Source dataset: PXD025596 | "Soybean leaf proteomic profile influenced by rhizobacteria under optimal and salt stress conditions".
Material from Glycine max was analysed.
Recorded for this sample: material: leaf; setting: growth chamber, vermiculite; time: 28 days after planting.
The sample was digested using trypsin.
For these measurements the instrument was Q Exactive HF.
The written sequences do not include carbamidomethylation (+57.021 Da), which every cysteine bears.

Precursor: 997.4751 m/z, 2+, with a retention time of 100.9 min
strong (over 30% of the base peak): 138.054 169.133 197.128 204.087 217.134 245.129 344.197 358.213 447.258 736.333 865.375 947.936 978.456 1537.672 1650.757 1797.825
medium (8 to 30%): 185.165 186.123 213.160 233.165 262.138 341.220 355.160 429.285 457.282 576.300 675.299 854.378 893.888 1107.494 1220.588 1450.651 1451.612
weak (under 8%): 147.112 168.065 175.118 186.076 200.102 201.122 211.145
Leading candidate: VPFLSDDLELECEGKDK
Est. probability: 99%
Modifications: only the fixed ones
Matched intensity: 81%
Backbone bonds with an ion: 14 of 16
Taxon: Glycine max
Measured neutral mass: 1992.936 Da
Order taken from the database: G14-K15
Assigned peaks: 147.112 y_1 | 169.133 a_2 | 186.123 int GK | 197.128 b_2 | 201.122 int LS | 217.134 int PF-CO | 245.129 int PF | 262.138 y_2 | 344.197 b_3 | 358.213 int PFL | 429.285 a_4 | 447.258 y_4 | 457.282 b_4 | 576.300 y_5 | 675.299 int PFLSDD | 736.333 y_6 | 865.375 y_7 | 947.936 y_16^2+ | 978.456 y_8 | 1107.494 y_9 | 1220.588 y_10 | 1450.651 y_12 | 1537.672 y_13 | 1650.757 y_14 | 1797.825 y_15